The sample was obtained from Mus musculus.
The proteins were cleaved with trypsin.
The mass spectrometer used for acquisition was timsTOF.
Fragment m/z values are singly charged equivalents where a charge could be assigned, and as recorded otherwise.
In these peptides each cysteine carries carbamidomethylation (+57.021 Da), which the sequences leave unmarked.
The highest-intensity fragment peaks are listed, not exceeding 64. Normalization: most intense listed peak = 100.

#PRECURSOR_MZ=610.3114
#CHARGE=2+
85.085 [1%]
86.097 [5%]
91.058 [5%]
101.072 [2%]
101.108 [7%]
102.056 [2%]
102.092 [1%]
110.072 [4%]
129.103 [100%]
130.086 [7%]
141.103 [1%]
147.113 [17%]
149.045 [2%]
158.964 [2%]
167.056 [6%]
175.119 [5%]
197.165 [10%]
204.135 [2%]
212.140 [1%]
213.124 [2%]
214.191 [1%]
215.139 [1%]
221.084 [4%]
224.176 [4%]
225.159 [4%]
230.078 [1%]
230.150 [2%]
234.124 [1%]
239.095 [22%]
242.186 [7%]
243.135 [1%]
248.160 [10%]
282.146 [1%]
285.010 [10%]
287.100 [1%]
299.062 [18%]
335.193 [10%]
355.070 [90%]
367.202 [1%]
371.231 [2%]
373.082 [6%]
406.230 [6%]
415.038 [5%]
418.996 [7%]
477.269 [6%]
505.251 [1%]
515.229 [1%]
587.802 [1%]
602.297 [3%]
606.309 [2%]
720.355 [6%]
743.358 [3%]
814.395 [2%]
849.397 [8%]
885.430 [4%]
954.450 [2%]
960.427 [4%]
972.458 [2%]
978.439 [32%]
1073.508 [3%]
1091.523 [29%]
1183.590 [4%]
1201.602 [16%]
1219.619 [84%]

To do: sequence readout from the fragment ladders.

Precursor neutral mass is 1218.608 Da (m/z 610.3114, charge state 2+).

y ions: C-terminus first, starting mass water plus a proton (19.018):
y1 147.113: +128.095 = K
y2 248.160: +101.047 = T
y3 335.193: +87.033 = S
y4 406.230: +71.037 = A
y5 477.269: +71.039 = A
y6 606.309: +129.040 = E
y7 720.355: +114.046 = N
y8 849.397: +129.042 = E
y9 978.439: +129.042 = E
y10 1091.523: +113.084 = L/I
Remainder from the last y ion to MH+: 128.09 = K

b series, N-terminal residue first, counted from a proton (1.007):
b2 242.186: +241.179 = a gap that fits K + L/I (order open)
b3 371.231: +129.045 = E
b? 743.358: +372.127 = a stretch of undetermined residues
b? 814.395: +71.037 = A
b? 885.430: +71.035 = A
b? 972.458: +87.028 = S
b? 1073.508: +101.050 = T
Last b ion to whole peptide (MH+, less water): 128.10 = K

Peptide match KLEENEAASTK; calc. mass 1218.609 Da. The mass differences alone cannot distinguish L from I.

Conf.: near certain, 99%
Annotation: 86.097 Imm-L/I, 101.108 a1, 102.056 Imm-E, 129.103 y1-H2O, 130.086 y1-NH3, 147.113 y1, 214.191 a2, 224.176 b2-H2O, 225.159 b2-NH3, 230.150 y2-H2O, 242.186 b2, 248.160 y2, 335.193 y3, 371.231 b3, 406.230 y4, 477.269 y5, 606.309 y6, 720.355 y7, 743.358 b6, 814.395 b7, 849.397 y8, 885.430 b8, 954.450 b9-H2O, 960.427 y9-H2O, 972.458 b9, 978.439 y9, 1073.508 b10, 1091.523 y10, 1219.619 precursor